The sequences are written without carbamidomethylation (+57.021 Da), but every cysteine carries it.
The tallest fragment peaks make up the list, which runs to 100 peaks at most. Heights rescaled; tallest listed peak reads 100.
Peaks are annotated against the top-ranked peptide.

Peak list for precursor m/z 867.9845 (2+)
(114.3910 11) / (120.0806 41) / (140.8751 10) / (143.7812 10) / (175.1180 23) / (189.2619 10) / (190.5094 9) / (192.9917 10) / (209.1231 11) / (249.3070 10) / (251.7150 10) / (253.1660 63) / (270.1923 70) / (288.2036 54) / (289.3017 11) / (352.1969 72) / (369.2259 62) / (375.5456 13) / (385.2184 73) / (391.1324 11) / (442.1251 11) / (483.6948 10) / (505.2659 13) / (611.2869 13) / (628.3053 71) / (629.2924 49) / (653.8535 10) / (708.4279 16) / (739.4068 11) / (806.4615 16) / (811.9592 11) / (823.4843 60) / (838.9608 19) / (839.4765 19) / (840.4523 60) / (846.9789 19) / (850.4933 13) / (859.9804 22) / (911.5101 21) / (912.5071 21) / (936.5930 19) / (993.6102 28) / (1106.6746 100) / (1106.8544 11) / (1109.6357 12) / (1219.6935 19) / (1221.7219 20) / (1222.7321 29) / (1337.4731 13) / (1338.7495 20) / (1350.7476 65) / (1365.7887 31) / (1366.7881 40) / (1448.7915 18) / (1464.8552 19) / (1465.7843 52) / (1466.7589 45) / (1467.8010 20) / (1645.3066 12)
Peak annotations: 175.1180 = y_1; 369.2259 = y_3; 823.4843 = y_7; 1106.6746 = y_10; 1221.7219 = y_11; 1350.7476 = y_12; 1465.7843 = y_13; 270.1923 = b_2; 385.2184 = b_3; 629.2924 = b_5; 505.2659 = b_9++; 352.1969 = y_3-NH3; 806.4615 = y_7-NH3; 253.1660 = b_2-NH3; 611.2869 = b_5-H2O; 120.0806 = F immonium; 1222.7321 = y_11 13C
Putative peptide: LRN[Deamidated]EDLGLPPLFPPR
Reliability: very likely, 95%
Molecular formula: C80H127N21O22
Explained intensity: 50%
Cleavages seen: 8 of 14
From protein: Thyroglobulin (TG, P01266)
Location: 965-979
Residues the ladder does not order: L1-R2, L6-L8, P10-F12

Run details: The sample under study is from Homo sapiens. The proteins had been digested by trypsin. Fragmentation used: HCD.